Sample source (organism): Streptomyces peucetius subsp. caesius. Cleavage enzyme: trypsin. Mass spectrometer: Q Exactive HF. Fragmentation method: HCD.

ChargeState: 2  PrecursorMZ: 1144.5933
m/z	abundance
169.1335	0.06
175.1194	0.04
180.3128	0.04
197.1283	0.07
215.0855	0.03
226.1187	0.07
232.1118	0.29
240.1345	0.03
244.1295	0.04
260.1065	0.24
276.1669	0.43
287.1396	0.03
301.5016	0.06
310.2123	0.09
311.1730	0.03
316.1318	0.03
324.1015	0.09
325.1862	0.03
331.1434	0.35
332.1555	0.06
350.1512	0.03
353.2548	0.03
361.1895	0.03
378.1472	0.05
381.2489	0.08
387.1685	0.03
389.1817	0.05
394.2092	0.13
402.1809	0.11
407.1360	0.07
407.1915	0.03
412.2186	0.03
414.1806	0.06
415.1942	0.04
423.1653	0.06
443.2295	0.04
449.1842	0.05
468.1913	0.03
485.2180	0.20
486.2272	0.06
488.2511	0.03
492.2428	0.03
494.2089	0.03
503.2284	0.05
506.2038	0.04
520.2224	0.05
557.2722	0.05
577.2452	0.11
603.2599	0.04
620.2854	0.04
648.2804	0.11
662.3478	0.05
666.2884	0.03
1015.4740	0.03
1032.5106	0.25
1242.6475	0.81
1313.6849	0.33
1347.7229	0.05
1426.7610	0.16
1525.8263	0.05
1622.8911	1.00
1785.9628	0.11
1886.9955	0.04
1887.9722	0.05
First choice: C(+57.02)VAATYPVLAPLPSWGLTDTR [very high, 99%]
Monoisotopic mass: 2287.1671 Da; Intensity explained: 75%; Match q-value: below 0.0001; Measured neutral mass: 2287.172 Da; Residues the ladder does not order: C1-V2, P11-L12, P13-W15, G16-L17, T18-D19
Ion assignments:
169.13 → internal PV-28
175.12 → y1
197.13 → internal PV
226.12 → internal AAT-18
232.11 → a2
244.13 → internal AAT
260.11 → b2
276.17 → y2
310.21 → internal PVL
331.14 → b3
381.25 → internal PVLA
402.18 → b4
407.19 → internal AATY
485.22 → b5-18
492.24 → y4
503.23 → b5
648.28 → b6-18
662.35 → y6
666.29 → b6
1032.51 → y9
1242.65 → y11
1313.68 → y12
1426.76 → y13
1525.83 → y14
1622.89 → y15
1785.96 → y16
1887.00 → y17